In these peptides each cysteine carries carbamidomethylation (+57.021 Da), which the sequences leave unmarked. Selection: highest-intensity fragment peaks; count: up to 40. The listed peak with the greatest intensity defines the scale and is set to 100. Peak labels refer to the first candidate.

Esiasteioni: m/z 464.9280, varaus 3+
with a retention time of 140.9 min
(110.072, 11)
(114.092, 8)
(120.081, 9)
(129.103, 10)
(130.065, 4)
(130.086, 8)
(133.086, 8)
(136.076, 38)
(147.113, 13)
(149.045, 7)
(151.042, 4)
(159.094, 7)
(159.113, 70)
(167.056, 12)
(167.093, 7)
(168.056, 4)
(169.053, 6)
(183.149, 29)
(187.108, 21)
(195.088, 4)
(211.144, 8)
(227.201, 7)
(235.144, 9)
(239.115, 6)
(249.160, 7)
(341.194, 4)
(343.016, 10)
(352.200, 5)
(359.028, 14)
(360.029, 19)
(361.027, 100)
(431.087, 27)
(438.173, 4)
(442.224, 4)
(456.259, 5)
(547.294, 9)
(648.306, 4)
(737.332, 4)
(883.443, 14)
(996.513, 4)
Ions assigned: y1+ 147.11, y7+ 883.44, y7++ 442.22, y9++ 547.29, b2+ 187.11, y1-H2O+ 129.10, y1-NH3+ 130.09, a2+ 159.11, int GHQD 438.17, H immonium 110.07, W immonium 159.09
Leading candidate: SVLPIGHQDWLK (0.85)
Molecular formula: C65H101N17O17
Theoretical neutral mass: 1391.7561 Da
Mass error: +4.3 ppm
Matched intensity: 31%
Bonds covered: 4 of 11
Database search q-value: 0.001
Observed mass: 1391.762 Da
Peptide ends: one end was not made by the enzyme

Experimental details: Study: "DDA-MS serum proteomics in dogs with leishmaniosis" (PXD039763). Material from Canis lupus familiaris was analysed. Sample conditions: material: serum; extract: SCX elution 100 mM NH4HCO3. The enzyme used for digestion was trypsin. Spectra were acquired on Q Exactive.